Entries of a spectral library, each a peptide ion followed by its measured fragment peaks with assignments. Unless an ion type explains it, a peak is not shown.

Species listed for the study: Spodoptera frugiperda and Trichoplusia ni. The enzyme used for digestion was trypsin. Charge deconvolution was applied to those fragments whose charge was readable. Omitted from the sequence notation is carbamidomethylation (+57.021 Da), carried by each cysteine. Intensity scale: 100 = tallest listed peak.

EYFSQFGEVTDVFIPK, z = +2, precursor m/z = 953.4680
120.0808	98	F immonium
129.1022	17	y1-H2O+
130.0862	5	y1-NH3+
136.0754	14	Y immonium
147.1125	17	y1+
187.0711	6	int. GE
198.0871	4	int. SQ-H2O
207.1125	9	int. FS-CO
216.0975	17	int. SQ
217.0978	11	int. FS-H2O
226.1546	17	y2-H2O+
235.1073	12	int. FS
244.1652	100	y2+
247.1438	3	int. VF
265.1179	66	a2+
275.1021	16	b2-H2O+
283.1433	5	int. YF-CO
286.1391	5	int. GEV
293.1125	49	b2+
311.1403	4	int. YF
316.1506	11	int. VTD
334.1386	7	int. FGE
345.1552	8	int. FSQ-H2O
357.2490	13	y3+
362.1706	5	int. DVF
363.1664	11	int. FSQ
415.2213	3	int. VTDV
422.1703	13	b3-H2O+
433.2078	5	int. FGEV
440.1804	8	b3+
463.2195	10	int. TDVF
504.3179	8	y4+
509.2037	8	b4-H2O+
603.3833	5	y5+
637.2571	4	b5-H2O+
784.3261	4	b6-H2O+
819.4599	6	y7+
918.5314	4	y8+
1104.5906	10	y10+
1251.6617	7	y11+
Confidence in the match: 99%

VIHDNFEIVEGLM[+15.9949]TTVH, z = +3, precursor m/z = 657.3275
110.0716	31	H immonium
120.0810	26	F immonium
143.1179	9	int. GL-CO
156.0769	50	y1+
171.1129	6	int. GL
173.1284	4	int. TV-CO
185.1649	11	a2+
201.1234	12	int. TV
213.1596	6	b2+
229.1172	10	int. VE
253.0935	11	int. HD
255.1453	16	y2+
286.1403	6	int. VEG
350.2214	13	b3+
356.1931	11	y3+
367.1387	5	int. HDN
457.2422	18	y4+
465.2466	9	b4+
514.2045	5	int. HDNF
540.2781	8	y5-CH4SO+
562.2646	5	b5-NH3+
579.2878	14	b5+
604.2748	18	y5+
698.3619	19	a6+
710.3858	9	y7-CH4SO+
717.3565	9	y6+
726.3557	33	b6+
774.3871	29	y7+
827.4067	10	a7+
838.3733	7	b7-NH3+
855.3989	100	b7+
885.4099	8	y8-H2O+
903.4225	16	y8+
938.4945	4	y9-CH4SO+
940.4887	8	a8+
951.4576	5	b8-NH3+
968.4837	40	b8+
1002.4952	7	y9+
1067.5461	6	b9+
Confidence in the match: 99%